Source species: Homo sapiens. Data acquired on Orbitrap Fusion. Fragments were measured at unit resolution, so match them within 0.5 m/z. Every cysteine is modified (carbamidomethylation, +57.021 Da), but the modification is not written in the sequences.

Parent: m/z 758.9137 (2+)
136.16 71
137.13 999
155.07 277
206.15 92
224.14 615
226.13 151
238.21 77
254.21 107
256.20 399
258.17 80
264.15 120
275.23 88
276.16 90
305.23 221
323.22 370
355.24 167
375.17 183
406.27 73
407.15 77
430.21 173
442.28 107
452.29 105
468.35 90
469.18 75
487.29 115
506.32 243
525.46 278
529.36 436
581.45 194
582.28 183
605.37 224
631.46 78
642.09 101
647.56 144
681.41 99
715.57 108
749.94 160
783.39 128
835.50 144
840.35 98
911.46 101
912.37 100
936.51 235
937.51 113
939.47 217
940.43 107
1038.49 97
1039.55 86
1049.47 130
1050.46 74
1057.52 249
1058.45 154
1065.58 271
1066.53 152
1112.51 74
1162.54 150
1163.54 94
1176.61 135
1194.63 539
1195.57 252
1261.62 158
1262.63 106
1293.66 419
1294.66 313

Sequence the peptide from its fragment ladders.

Precursor m/z 758.9137 at 2+ works out to 1515.813 Da neutral mass.

y series | from C-terminus | start H2O + H+ (19.018):
y? 155.07: +136.05 = a stretch of undetermined residues
y? 256.20: +101.13 = T
y? 355.24: +99.04 = V
y? 468.35: +113.11 = L/I
y? 605.37: +137.02 = H
y? 835.50: +230.13 = a mass that would fit D + D, or E + T, or M + V
y? 936.51: +101.01 = T
y? 1065.58: +129.07 = E
y? 1194.63: +129.05 = E
y? 1293.66: +99.03 = V
MH+ - last y ion: 223.16 = a stretch of undetermined residues

b ions in order from the N-terminus, measured from a proton (1.007):
b? 224.14: +223.13 = a stretch of undetermined residues
b? 323.22: +99.08 = V
b? 452.29: +129.07 = E
b? 783.39: +331.10 = a stretch of undetermined residues
b? 1049.47: +266.08 = a mass that would fit E + H
b? 1162.54: +113.07 = L/I
b? 1261.62: +99.08 = V
From: last b ion; to: whole peptide (MH+ - H2O); difference: 237.19 = a stretch of undetermined residues

b 783.39 plus y 835.50 differs from the neutral mass plus two protons by 101.06 = T
b 783.39 plus y 605.37 differs from the neutral mass plus two protons by 129.07 = E

Reading, N- to C-terminus: {223.13}VEETTEHLVT{136.05} (unresolved stretches are given as masses). Read L as L or I.

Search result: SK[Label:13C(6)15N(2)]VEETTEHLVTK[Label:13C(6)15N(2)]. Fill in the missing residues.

223.13: SK[Label:13C(6)15N(2)], 223.141 by calculation
136.05: K[Label:13C(6)15N(2)], 136.109 by calculation
Calculated mass 1515.812 Da; observed 1515.813 Da.

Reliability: firm
Identified fragments: 137.13 (y1-18), 155.07 (y1), 206.15 (b2-18), 224.14 (b2), 238.21 (y2-18), 256.20 (y2), 305.23 (b3-18), 323.22 (b3), 355.24 (y3), 452.29 (b4), 468.35 (y4), 605.37 (y5), 631.46 (b11^2+), 647.56 (y11^2+), 715.57 (y12^2+), 749.94 (precursor-18^2+), 783.39 (b7), 835.50 (y7), 936.51 (y8), 937.51 (y8 isotope), 1049.47 (b9), 1050.46 (b9 isotope), 1065.58 (y9), 1066.53 (y9 isotope), 1162.54 (b10), 1163.54 (b10 isotope), 1176.61 (y10-18), 1194.63 (y10), 1195.57 (y10 isotope), 1261.62 (b11), 1262.63 (b11 isotope), 1293.66 (y11), 1294.66 (y11 isotope)